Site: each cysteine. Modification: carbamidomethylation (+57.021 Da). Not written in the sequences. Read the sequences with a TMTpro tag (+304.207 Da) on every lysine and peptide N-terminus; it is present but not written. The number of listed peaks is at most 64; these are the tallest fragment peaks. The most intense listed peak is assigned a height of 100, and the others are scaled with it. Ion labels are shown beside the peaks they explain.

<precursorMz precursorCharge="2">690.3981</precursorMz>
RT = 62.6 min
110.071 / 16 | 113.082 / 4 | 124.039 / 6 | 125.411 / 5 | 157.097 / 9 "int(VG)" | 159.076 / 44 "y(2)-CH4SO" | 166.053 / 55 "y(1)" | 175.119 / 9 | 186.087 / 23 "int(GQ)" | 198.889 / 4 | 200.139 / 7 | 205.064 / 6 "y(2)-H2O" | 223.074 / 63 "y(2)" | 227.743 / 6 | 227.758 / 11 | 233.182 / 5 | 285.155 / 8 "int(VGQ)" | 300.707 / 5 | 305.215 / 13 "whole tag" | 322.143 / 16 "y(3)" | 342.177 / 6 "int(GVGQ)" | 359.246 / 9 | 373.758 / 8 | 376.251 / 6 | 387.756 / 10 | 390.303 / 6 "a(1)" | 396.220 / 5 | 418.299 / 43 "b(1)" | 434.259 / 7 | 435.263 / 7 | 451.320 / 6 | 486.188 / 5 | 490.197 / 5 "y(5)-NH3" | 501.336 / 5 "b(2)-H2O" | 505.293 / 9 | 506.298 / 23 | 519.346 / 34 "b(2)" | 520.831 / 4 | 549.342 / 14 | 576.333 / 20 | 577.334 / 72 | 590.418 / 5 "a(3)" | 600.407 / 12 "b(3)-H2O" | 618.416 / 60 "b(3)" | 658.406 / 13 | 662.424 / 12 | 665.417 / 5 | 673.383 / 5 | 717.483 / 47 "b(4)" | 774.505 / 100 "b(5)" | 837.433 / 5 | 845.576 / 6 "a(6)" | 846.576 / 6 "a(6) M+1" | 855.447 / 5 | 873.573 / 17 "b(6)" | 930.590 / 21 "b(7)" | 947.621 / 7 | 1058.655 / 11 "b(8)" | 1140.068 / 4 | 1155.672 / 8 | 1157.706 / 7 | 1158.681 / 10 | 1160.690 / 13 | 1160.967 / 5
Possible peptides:
1) ITVVGVGQVGM[+15.9949] (secure)
Modifications: oxidation on M11
Formula: C54[13C]7H107N13[15N]2O18S
Monoisotopic mass: 1378.7815 Da
Precursor error: +0.1 ppm
Explained intensity: 62%
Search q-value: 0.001
Precursor neutral mass: 1378.782 Da
Cleavage: one end was not made by the enzyme

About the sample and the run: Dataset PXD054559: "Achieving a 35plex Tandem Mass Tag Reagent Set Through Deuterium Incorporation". The sample was obtained from Homo sapiens. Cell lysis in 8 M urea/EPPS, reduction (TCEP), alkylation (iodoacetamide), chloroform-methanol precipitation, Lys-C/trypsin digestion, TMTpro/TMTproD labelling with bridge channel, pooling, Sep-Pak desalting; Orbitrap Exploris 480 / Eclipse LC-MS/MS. The sample: material: cells. Peptides were produced with trypsin as the protease. The peptide ions were fragmented by HCD.